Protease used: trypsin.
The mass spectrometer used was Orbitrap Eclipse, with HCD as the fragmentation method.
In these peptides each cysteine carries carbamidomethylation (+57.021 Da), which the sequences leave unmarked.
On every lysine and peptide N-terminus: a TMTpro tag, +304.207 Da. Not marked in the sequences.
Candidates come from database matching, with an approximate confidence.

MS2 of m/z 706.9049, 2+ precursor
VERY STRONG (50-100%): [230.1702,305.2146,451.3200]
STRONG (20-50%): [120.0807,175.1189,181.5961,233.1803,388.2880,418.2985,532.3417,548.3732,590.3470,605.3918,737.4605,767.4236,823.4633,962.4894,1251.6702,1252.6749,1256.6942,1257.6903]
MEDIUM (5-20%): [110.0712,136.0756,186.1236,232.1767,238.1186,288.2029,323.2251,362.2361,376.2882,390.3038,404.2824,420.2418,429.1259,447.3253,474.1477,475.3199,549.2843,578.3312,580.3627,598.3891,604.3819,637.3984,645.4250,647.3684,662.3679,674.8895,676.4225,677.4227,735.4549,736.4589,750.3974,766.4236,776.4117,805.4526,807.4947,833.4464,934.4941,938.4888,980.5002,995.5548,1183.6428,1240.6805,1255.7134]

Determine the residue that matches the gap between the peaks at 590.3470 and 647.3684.
Difference 57.0214, in line with glycine (G) (residue mass 57.0215).

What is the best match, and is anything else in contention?
GLDGWEK
Est. probability: 0.99

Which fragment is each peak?
305.21 [whole tag], 362.24 [b1], 447.33 [a2], 451.32 [y1], 475.32 [b2], 580.36 [y2], 590.35 [b3], 647.37 [b4], 805.45 [y4-H2O], 823.46 [y4], 833.45 [b5], 934.49 [a6], 938.49 [y5], 962.49 [b6]

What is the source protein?
Adenylosuccinate synthetase isozyme 2 (Adss2, P46664), residues 119 to 125.